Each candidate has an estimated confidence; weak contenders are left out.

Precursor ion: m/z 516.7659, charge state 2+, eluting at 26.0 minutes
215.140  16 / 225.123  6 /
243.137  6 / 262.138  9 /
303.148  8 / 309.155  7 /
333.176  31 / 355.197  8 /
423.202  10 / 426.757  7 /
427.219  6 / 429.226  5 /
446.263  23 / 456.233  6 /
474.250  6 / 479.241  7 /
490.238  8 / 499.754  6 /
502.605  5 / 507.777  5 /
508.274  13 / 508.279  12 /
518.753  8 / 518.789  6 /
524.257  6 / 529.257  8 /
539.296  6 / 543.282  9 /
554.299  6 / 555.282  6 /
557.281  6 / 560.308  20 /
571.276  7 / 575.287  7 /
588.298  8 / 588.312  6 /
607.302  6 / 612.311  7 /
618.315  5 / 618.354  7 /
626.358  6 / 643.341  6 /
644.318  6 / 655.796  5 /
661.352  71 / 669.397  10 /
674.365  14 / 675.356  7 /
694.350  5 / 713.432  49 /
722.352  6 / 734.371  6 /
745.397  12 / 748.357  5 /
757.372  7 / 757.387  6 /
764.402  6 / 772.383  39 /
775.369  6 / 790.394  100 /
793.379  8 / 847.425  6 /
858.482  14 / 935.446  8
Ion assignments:
m/z 215.14: a2
m/z 225.12: b2-H2O
m/z 243.14: b2
m/z 262.14: y2
m/z 333.18: y3
m/z 429.23: y4-NH3
m/z 446.26: y4
m/z 543.28: y5-NH3
m/z 560.31: y5
m/z 643.34: y6-H2O
m/z 644.32: y6-NH3
m/z 661.35: y6
m/z 772.38: y7-H2O
m/z 790.39: y7
Rank 1: EIETNLADK
ID confidence: confident, 99%
Modifications: none; Calculated mass: 1031.5135 Da; Precursor mass error: +3.6 ppm; Matched intensity: 46%; Precursor neutral mass: 1031.517 Da; Order not shown by the fragments: E1-I2, D8-K9

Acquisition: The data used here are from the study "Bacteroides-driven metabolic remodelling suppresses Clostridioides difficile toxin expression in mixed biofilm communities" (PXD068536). The sample was sourced from Phocaeicola dorei CL02T00C15. The sample: strain: CL02T00C15; medium: SAB+ broth. The peptides come from proteins digested with trypsin. Note that the instrument was timsTOF Pro.